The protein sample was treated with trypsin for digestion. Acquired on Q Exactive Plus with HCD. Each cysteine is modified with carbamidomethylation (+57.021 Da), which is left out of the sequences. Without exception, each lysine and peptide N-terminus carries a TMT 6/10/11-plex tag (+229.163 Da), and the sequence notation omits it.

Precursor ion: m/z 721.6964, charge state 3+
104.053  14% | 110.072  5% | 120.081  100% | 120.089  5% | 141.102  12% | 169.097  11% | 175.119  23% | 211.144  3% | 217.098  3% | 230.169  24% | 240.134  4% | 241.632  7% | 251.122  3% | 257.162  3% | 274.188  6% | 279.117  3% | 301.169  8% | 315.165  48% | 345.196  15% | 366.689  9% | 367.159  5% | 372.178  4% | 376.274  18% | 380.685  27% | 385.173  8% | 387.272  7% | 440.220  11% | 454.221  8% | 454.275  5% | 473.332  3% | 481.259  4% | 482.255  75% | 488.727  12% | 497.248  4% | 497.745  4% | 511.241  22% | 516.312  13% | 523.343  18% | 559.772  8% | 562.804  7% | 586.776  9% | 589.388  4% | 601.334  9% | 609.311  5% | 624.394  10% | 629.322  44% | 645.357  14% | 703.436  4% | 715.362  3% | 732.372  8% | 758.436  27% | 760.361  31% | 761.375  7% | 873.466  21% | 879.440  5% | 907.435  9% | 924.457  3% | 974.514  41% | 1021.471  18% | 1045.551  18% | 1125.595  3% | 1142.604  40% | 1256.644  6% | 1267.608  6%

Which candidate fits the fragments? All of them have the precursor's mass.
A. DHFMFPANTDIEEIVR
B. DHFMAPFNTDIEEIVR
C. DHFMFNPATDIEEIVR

Which one? C, DHFMFNPATDIEEIVR. b and y ions matched: 18 for A, 15 for B and 23 for C.

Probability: 99%
Labelled peaks:
| m/z | ion |
|---|---|
| 104.053 | immonium M |
| 110.072 | immonium H |
| 120.081 | immonium F |
| 141.102 | internal PA-CO |
| 169.097 | internal PA |
| 175.119 | y1 |
| 230.169 | tag ion |
| 241.632 | b2^2 |
| 251.122 | internal FM-CO |
| 257.162 | y2-NH3 |
| 274.188 | y2 |
| 279.117 | internal FM |
| 315.165 | b3^2 |
| 345.196 | b1 |
| 372.178 | internal IEE |
| 380.685 | b4^2 |
| 385.173 | internal PATD |
| 387.272 | y3 |
| 454.221 | b5^2 |
| 482.255 | b2 |
| 511.241 | b6^2 |
| 516.312 | y4 |
| 559.772 | b7^2 |
| 562.804 | y10-H2O^2 |
| 586.776 | b8-NH3^2 |
| 601.334 | a3 |
| 629.322 | b3 |
| 645.357 | y5 |
| 732.372 | a4 |
| 758.436 | y6 |
| 760.361 | b4 |
| 873.466 | y7 |
| 879.440 | a5 |
| 907.435 | b5 |
| 974.514 | y8 |
| 1021.471 | b6 |
| 1045.551 | y9 |
| 1142.604 | y10 |
| 1256.644 | y11 |